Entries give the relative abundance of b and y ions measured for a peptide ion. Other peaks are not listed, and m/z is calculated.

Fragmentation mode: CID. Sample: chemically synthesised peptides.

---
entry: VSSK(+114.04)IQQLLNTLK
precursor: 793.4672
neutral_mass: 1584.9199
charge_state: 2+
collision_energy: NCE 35
peaks:
- mz: 957.573
  intensity: 10000
  ion: "y(8)"
- mz: 700.417
  intensity: 9902
  ion: "y(11)(2+)"
- mz: 1070.657
  intensity: 6401
  ion: "y(9)"
- mz: 588.372
  intensity: 5801
  ion: "y(5)"
- mz: 629.362
  intensity: 4900
  ion: "b(5)"
- mz: 475.287
  intensity: 4700
  ion: "y(4)"
- mz: 829.514
  intensity: 3799
  ion: "y(7)"
- mz: 1111.647
  intensity: 3701
  ion: "b(9)"
- mz: 701.456
  intensity: 3601
  ion: "y(6)"
- mz: 656.901
  intensity: 3201
  ion: "y(10)(2+)"
- mz: 743.933
  intensity: 2900
  ion: "y(12)(2+)"
- mz: 757.420
  intensity: 2700
  ion: "b(6)"
- mz: 998.563
  intensity: 2700
  ion: "b(8)"
- mz: 361.245
  intensity: 1500
  ion: "y(3)"
- mz: 1225.690
  intensity: 1500
  ion: "b(10)"
- mz: 443.243
  intensity: 1300
  ion: "b(7)(2+)"
- mz: 885.479
  intensity: 1300
  ion: "b(7)"
- mz: 516.278
  intensity: 1200
  ion: "b(4)"
- mz: 1439.822
  intensity: 1100
  ion: "b(12)"
- mz: 1326.738
  intensity: 600
  ion: "b(11)"
- mz: 260.197
  intensity: 500
  ion: "y(2)"
- mz: 663.872
  intensity: 500
  ion: "b(11)(2+)"
- mz: 720.414
  intensity: 400
  ion: "b(12)(2+)"
- mz: 535.832
  intensity: 300
  ion: "y(9)(2+)"
- mz: 613.349
  intensity: 200
  ion: "b(10)(2+)"
- mz: 1312.795
  intensity: 200
  ion: "y(10)"
- mz: 1399.827
  intensity: 200
  ion: "y(11)"
- mz: 499.785
  intensity: 100
  ion: "b(8)(2+)"
- mz: 556.327
  intensity: 100
  ion: "b(9)(2+)"

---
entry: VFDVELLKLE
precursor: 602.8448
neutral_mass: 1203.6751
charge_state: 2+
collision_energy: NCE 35
peaks:
- mz: 529.318
  intensity: 10000
  ion: "b(9)(2+)"
- mz: 389.239
  intensity: 7402
  ion: "y(3)"
- mz: 816.450
  intensity: 7100
  ion: "b(7)"
- mz: 944.545
  intensity: 4700
  ion: "b(8)"
- mz: 261.145
  intensity: 4500
  ion: "y(2)"
- mz: 958.546
  intensity: 4500
  ion: "y(8)"
- mz: 744.450
  intensity: 4199
  ion: "y(6)"
- mz: 1057.629
  intensity: 3799
  ion: "b(9)"
- mz: 502.324
  intensity: 3401
  ion: "y(4)"
- mz: 703.366
  intensity: 2500
  ion: "b(6)"
- mz: 362.171
  intensity: 1899
  ion: "b(3)"
- mz: 472.776
  intensity: 1899
  ion: "b(8)(2+)"
- mz: 590.282
  intensity: 1899
  ion: "b(5)"
- mz: 615.408
  intensity: 1801
  ion: "y(5)"
- mz: 843.519
  intensity: 1500
  ion: "y(7)"
- mz: 461.239
  intensity: 1100
  ion: "b(4)"
- mz: 247.144
  intensity: 600
  ion: "b(2)"
- mz: 479.776
  intensity: 600
  ion: "y(8)(2+)"
- mz: 308.207
  intensity: 200
  ion: "y(5)(2+)"
- mz: 1105.614
  intensity: 200
  ion: "y(9)"
- mz: 372.729
  intensity: 100
  ion: "y(6)(2+)"
- mz: 553.311
  intensity: 100
  ion: "y(9)(2+)"

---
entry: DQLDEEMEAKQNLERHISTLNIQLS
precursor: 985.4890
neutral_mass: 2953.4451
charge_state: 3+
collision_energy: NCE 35
peaks:
- mz: 1304.637
  intensity: 10000
  ion: "b(22)(2+)"
- mz: 1368.667
  intensity: 5815
  ion: "b(23)(2+)"
- mz: 1248.095
  intensity: 5349
  ion: "b(21)(2+)"
- mz: 1040.492
  intensity: 3955
  ion: "b(17)(2+)"
- mz: 1191.074
  intensity: 3024
  ion: "b(20)(2+)"
- mz: 1299.645
  intensity: 2094
  ion: "y(22)(2+)"
- mz: 861.329
  intensity: 1396
  ion: "b(7)"
- mz: 947.529
  intensity: 1396
  ion: "y(16)(2+)"
- mz: 1356.187
  intensity: 1396
  ion: "y(23)(2+)"
- mz: 1242.132
  intensity: 1163
  ion: "y(21)(2+)"
- mz: 915.420
  intensity: 931
  ion: "b(15)(2+)"
- mz: 1125.626
  intensity: 931
  ion: "y(10)"
- mz: 1084.008
  intensity: 698
  ion: "b(18)(2+)"
- mz: 1134.532
  intensity: 698
  ion: "b(19)(2+)"
- mz: 1177.610
  intensity: 698
  ion: "y(20)(2+)"
- mz: 1189.504
  intensity: 698
  ion: "b(10)"
- mz: 788.451
  intensity: 465
  ion: "y(7)"
- mz: 883.481
  intensity: 465
  ion: "y(15)(2+)"
- mz: 1061.409
  intensity: 465
  ion: "b(9)"
- mz: 1113.089
  intensity: 465
  ion: "y(19)(2+)"
- mz: 819.452
  intensity: 233
  ion: "y(14)(2+)"
- mz: 1281.727
  intensity: 233
  ion: "y(11)"

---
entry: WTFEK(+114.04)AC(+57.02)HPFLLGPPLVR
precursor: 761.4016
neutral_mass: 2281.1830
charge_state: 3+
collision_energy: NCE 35
peaks:
- mz: 638.398
  intensity: 10000
  ion: "y(6)"
- mz: 998.035
  intensity: 7998
  ion: "y(16)(2+)"
- mz: 751.482
  intensity: 5098
  ion: "y(7)"
- mz: 822.903
  intensity: 4800
  ion: "b(12)(2+)"
- mz: 924.501
  intensity: 4800
  ion: "y(15)(2+)"
- mz: 581.377
  intensity: 4700
  ion: "y(5)"
- mz: 703.392
  intensity: 4700
  ion: "y(12)(2+)"
- mz: 859.980
  intensity: 4199
  ion: "y(14)(2+)"
- mz: 738.911
  intensity: 3601
  ion: "y(13)(2+)"
- mz: 554.847
  intensity: 3301
  ion: "y(10)(2+)"
- mz: 864.567
  intensity: 3301
  ion: "y(8)"
- mz: 851.414
  intensity: 2800
  ion: "b(13)(2+)"
- mz: 1048.559
  intensity: 2800
  ion: "y(17)(2+)"
- mz: 564.245
  intensity: 2400
  ion: "b(4)"
- mz: 1011.635
  intensity: 2400
  ion: "y(9)"
- mz: 623.377
  intensity: 2300
  ion: "y(11)(2+)"
- mz: 1108.688
  intensity: 2100
  ion: "y(10)"
- mz: 288.134
  intensity: 2000
  ion: "b(2)"
- mz: 1054.543
  intensity: 1899
  ion: "b(17)(2+)"
- mz: 1174.510
  intensity: 1600
  ion: "b(8)"
- mz: 709.819
  intensity: 1500
  ion: "b(10)(2+)"
- mz: 806.383
  intensity: 1500
  ion: "b(5)"
- mz: 877.420
  intensity: 1500
  ion: "b(6)"
- mz: 587.759
  intensity: 1400
  ion: "b(8)(2+)"
- mz: 948.467
  intensity: 1100
  ion: "b(15)(2+)"
- mz: 636.285
  intensity: 900
  ion: "b(9)(2+)"
- mz: 1037.451
  intensity: 900
  ion: "b(7)"
- mz: 403.695
  intensity: 800
  ion: "b(5)(2+)"
- mz: 484.324
  intensity: 800
  ion: "y(4)"
- mz: 519.229
  intensity: 800
  ion: "b(7)(2+)"
- mz: 899.940
  intensity: 800
  ion: "b(14)(2+)"
- mz: 387.271
  intensity: 700
  ion: "y(3)"
- mz: 439.214
  intensity: 700
  ion: "b(6)(2+)"
- mz: 1005.009
  intensity: 600
  ion: "b(16)(2+)"
- mz: 1245.747
  intensity: 500
  ion: "y(11)"
- mz: 242.666
  intensity: 400
  ion: "y(4)(2+)"
- mz: 291.192
  intensity: 400
  ion: "y(5)(2+)"
- mz: 435.203
  intensity: 400
  ion: "b(3)"
- mz: 432.787
  intensity: 300
  ion: "y(8)(2+)"
- mz: 766.361
  intensity: 300
  ion: "b(11)(2+)"
- mz: 319.703
  intensity: 200
  ion: "y(6)(2+)"
- mz: 376.245
  intensity: 200
  ion: "y(7)(2+)"
- mz: 506.321
  intensity: 200
  ion: "y(9)(2+)"
- mz: 274.187
  intensity: 100
  ion: "y(2)"
- mz: 1271.563
  intensity: 100
  ion: "b(9)"

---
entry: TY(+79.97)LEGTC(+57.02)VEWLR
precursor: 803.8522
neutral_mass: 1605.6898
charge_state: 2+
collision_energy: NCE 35
peaks:
- mz: 1020.493
  intensity: 10000
  ion: "y(8)"
- mz: 862.424
  intensity: 5298
  ion: "y(6)"
- mz: 603.325
  intensity: 5098
  ion: "y(4)"
- mz: 1262.620
  intensity: 5098
  ion: "y(10)"
- mz: 587.211
  intensity: 4800
  ion: "b(4)"
- mz: 345.085
  intensity: 4600
  ion: "b(2)"
- mz: 1149.536
  intensity: 3899
  ion: "y(9)"
- mz: 474.282
  intensity: 3799
  ion: "y(3)"
- mz: 458.169
  intensity: 3201
  ion: "b(3)"
- mz: 745.280
  intensity: 2400
  ion: "b(6)"
- mz: 963.472
  intensity: 2300
  ion: "y(7)"
- mz: 702.393
  intensity: 2200
  ion: "y(5)"
- mz: 1133.422
  intensity: 2100
  ion: "b(9)"
- mz: 1432.585
  intensity: 1500
  ion: "b(11)"
- mz: 1004.379
  intensity: 1400
  ion: "b(8)"
- mz: 644.233
  intensity: 1200
  ion: "b(5)"
- mz: 288.203
  intensity: 1100
  ion: "y(2)"
- mz: 1319.501
  intensity: 1100
  ion: "b(10)"
- mz: 575.271
  intensity: 900
  ion: "y(9)(2+)"
- mz: 905.311
  intensity: 800
  ion: "b(7)"
- mz: 753.328
  intensity: 700
  ion: "y(11)(2+)"
- mz: 631.814
  intensity: 600
  ion: "y(10)(2+)"

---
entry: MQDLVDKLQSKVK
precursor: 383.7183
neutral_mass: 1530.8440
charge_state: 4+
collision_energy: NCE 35
peaks:
- mz: 462.587
  intensity: 10000
  ion: "b(12)(3+)"
- mz: 375.133
  intensity: 5098
  ion: "b(3)"
- mz: 473.290
  intensity: 3899
  ion: "y(8)(2+)"
- mz: 522.824
  intensity: 3201
  ion: "y(9)(2+)"
- mz: 467.608
  intensity: 2800
  ion: "y(12)(3+)"
- mz: 424.922
  intensity: 1200
  ion: "y(11)(3+)"
- mz: 488.217
  intensity: 1100
  ion: "b(4)"
- mz: 415.707
  intensity: 700
  ion: "b(7)(2+)"
- mz: 348.885
  intensity: 400
  ion: "y(9)(3+)"
- mz: 579.795
  intensity: 400
  ion: "b(10)(2+)"
- mz: 246.181
  intensity: 300
  ion: "y(2)"
- mz: 260.106
  intensity: 300
  ion: "b(2)"
- mz: 231.158
  intensity: 200
  ion: "y(4)(2+)"
- mz: 315.862
  intensity: 200
  ion: "y(8)(3+)"
- mz: 351.729
  intensity: 200
  ion: "y(6)(2+)"
- mz: 589.367
  intensity: 100
  ion: "y(5)"
- mz: 636.880
  intensity: 100
  ion: "y(11)(2+)"
- mz: 702.313
  intensity: 100
  ion: "b(6)"